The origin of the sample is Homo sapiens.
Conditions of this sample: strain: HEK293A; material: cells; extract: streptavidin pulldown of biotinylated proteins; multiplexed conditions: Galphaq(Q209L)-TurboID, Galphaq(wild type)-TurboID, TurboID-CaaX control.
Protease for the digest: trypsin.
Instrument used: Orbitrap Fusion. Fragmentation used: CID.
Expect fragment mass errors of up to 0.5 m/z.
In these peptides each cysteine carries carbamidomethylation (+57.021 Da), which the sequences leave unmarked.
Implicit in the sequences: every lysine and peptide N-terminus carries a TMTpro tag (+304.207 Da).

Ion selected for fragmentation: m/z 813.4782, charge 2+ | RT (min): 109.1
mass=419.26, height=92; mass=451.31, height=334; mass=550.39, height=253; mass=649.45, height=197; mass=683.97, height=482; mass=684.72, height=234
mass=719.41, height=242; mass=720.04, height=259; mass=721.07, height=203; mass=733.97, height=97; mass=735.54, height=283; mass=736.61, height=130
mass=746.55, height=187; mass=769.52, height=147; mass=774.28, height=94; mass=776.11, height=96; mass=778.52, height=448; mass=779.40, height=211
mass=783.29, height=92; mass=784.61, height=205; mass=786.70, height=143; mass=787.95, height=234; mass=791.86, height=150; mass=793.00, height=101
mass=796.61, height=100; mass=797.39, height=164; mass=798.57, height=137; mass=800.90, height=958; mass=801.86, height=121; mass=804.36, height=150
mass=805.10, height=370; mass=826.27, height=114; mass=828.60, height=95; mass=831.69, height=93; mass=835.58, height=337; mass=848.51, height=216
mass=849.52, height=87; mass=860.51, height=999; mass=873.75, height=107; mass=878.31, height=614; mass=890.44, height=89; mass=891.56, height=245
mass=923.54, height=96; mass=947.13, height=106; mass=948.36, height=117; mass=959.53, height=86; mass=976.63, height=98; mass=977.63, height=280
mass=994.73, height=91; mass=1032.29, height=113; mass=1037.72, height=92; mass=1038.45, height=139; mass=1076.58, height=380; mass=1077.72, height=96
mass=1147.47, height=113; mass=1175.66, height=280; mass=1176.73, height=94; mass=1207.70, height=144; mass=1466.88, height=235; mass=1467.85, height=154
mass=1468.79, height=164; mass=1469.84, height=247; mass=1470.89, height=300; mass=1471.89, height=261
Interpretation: NMVELGQVK, probability 0.99
Elemental formula: C59[13C]14H126N14[15N]4O20S; Monoisotopic mass: 1624.9468 Da; Protein: Ankyrin repeat domain-containing protein 26 (ANKRD26, Q9UPS8); Position in protein: 1468-1476; Protein's organism: Homo sapiens; Measured neutral mass: 1624.942 Da
Fragment ions: y1 451.31, y4 735.54, y5 848.51, y6 977.63, y8 1207.70, b1 419.26, b3 649.45, b4 778.52, b5 891.56, b6 948.36, b8 1175.66, y2 or b2 550.39, y7 or b7 1076.58, precursor-18^2 804.36, y4+i 736.61, b4+i 779.40, y5+i 849.52, b8+i 1176.73